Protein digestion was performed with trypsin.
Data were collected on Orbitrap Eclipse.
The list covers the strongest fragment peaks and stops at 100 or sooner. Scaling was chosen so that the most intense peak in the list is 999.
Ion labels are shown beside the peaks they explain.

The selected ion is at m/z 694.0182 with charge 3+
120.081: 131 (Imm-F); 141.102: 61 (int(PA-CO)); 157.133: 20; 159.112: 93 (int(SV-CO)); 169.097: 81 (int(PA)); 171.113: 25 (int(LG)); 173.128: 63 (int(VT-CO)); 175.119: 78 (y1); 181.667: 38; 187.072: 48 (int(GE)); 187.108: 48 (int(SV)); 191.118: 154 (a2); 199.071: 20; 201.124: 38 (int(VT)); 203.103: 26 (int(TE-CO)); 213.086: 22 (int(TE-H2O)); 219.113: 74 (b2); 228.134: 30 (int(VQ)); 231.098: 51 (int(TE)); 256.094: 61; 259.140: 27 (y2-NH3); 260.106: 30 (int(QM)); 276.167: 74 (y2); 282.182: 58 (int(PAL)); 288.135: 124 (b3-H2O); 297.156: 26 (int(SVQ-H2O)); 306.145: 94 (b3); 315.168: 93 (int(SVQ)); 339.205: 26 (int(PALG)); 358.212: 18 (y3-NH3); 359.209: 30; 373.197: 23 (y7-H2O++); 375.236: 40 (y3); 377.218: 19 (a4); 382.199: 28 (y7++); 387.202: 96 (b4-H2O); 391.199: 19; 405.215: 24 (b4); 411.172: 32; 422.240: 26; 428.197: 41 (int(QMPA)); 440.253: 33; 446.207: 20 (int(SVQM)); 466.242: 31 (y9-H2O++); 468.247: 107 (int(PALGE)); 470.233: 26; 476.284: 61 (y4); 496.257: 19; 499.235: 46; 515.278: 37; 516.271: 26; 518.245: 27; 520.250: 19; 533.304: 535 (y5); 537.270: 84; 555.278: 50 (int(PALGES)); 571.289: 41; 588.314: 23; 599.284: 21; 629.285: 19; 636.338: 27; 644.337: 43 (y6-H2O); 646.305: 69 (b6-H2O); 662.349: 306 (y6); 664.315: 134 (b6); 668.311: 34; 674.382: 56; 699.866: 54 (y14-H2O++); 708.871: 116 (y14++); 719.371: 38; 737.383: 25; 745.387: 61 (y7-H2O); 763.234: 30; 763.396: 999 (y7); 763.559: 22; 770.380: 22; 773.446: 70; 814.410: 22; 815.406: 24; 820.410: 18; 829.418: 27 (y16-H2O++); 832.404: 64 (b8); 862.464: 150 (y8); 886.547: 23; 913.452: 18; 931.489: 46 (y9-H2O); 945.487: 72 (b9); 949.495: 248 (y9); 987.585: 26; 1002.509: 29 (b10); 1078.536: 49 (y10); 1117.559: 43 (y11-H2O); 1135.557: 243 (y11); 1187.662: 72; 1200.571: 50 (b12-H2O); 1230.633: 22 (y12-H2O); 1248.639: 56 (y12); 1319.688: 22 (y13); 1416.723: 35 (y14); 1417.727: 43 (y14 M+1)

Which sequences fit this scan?
AFSVQMPALGESVTEGTVTR [very strong]

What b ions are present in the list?
b2, b3, b4, b6, b8, b9 and b10.

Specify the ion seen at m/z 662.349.
m/z: 662.349 | Ion: y6 | Description: the last 6 residues (EGTVTR), charge 1+

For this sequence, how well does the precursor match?
The calculated m/z comes out at 694.0175, for an error of +1.0 ppm.

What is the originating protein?
Dihydrolipoyllysine-residue acetyltransferase component of pyruvate dehydrogenase complex (dlaT, P9WIS7), residues 2 to 21.